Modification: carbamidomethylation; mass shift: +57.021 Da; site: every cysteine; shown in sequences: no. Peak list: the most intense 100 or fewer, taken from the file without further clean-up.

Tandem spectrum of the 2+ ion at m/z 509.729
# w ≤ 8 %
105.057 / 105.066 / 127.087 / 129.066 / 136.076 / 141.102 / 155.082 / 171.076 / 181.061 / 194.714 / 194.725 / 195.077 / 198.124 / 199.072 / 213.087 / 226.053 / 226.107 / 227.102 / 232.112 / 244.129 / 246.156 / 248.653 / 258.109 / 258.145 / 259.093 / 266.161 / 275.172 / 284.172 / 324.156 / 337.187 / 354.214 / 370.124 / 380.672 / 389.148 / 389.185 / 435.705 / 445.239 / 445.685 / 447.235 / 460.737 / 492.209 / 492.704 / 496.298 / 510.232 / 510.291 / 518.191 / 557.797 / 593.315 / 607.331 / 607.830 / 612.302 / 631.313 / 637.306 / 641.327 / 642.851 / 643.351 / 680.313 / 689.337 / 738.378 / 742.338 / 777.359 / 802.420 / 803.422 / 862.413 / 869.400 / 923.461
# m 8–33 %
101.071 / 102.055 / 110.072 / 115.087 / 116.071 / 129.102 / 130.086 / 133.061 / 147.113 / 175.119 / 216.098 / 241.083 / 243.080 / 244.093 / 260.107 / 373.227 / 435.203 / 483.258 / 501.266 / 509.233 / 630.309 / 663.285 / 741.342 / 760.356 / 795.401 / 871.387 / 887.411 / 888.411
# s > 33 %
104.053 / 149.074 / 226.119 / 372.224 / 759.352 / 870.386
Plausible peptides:
1. MQEEEPQK, probability 99%
Calculated mass: 1017.4437 Da | Share of listed intensity explained: 65% | Bond coverage: 7 of 7
Fragment assignments: 147.113 y1 | 275.172 y2 | 372.224 y3 | 501.266 y4 | 630.309 y5 | 759.352 y6 | 887.411 y7 | 260.107 b2 | 389.148 b3 | 518.191 b4 | 129.102 y1-H2O | 130.086 y1-NH3 | 258.145 y2-NH3 | 354.214 y3-H2O | 483.258 y4-H2O | 612.302 y5-H2O | 741.342 y6-H2O | 869.400 y7-H2O | 870.386 y7-NH3 | 435.203 y7-H2O++ | 243.080 b2-NH3 | 232.112 a2 | 198.124 int. PQ-CO | 226.119 int. PQ | 227.102 int. EP | 241.083 int. EE-H2O | 258.109 int. QE | 259.093 int. EE | 101.071 immonium Q | 102.055 immonium E | 104.053 immonium M | 105.057 immonium M isotope | 373.227 y3 isotope | 435.705 y7-H2O++ isotope | 631.313 y5 isotope | 760.356 y6 isotope | 871.387 y7-NH3 isotope | 888.411 y7 isotope

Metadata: The sample originates from Homo sapiens. The sample: material: saliva; clinical group: healthy; fraction: 6. The digestion used trypsin. Fragmentation: HCD.